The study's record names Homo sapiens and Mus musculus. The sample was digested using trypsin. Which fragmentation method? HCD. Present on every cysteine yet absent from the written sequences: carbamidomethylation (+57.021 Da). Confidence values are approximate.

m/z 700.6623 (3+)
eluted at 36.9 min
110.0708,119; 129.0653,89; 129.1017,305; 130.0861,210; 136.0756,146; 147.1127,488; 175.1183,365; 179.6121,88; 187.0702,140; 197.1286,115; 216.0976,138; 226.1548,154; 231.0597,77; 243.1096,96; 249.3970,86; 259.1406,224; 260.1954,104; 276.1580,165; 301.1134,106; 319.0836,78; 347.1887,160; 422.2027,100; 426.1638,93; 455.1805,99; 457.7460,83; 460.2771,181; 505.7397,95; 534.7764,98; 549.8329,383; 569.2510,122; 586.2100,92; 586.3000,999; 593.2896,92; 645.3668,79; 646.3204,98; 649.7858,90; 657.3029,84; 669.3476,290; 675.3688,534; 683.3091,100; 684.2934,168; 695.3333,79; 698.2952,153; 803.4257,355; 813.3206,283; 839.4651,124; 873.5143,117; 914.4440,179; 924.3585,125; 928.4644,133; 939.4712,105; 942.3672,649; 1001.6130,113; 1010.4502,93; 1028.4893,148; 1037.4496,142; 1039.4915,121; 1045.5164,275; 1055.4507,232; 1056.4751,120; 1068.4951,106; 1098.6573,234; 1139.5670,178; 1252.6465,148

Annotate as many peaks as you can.
129.1017	y1-H2O
130.0861	y1-NH3
147.1127	y1
197.1286	a2
276.1580	y2
347.1887	y3
455.1805	b4
460.2771	y4
675.3688	y6
698.2952	b6
803.4257	y7
813.3206	b7
914.4440	y8-NH3
924.3585	b8-H2O
942.3672	b8
1028.4893	y9-NH3
1037.4496	b9-H2O
1045.5164	y9
1055.4507	b9

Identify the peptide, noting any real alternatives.
(pyro)-QLDDKDDEINQQSQLAEK
Confidence in the match: 99%

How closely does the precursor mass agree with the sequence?
The calculated m/z is 700.6624, so the error is -0.2 ppm.

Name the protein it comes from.
Kinesin heavy chain isoform 5C (KIF5C, O60282, Homo sapiens), residues 427 to 444; number of other genes with the same peptide: 2.

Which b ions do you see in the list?
b4, b6, b7, b8 and b9.

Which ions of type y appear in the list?
y1, y2, y3, y4, y6, y7 and y9.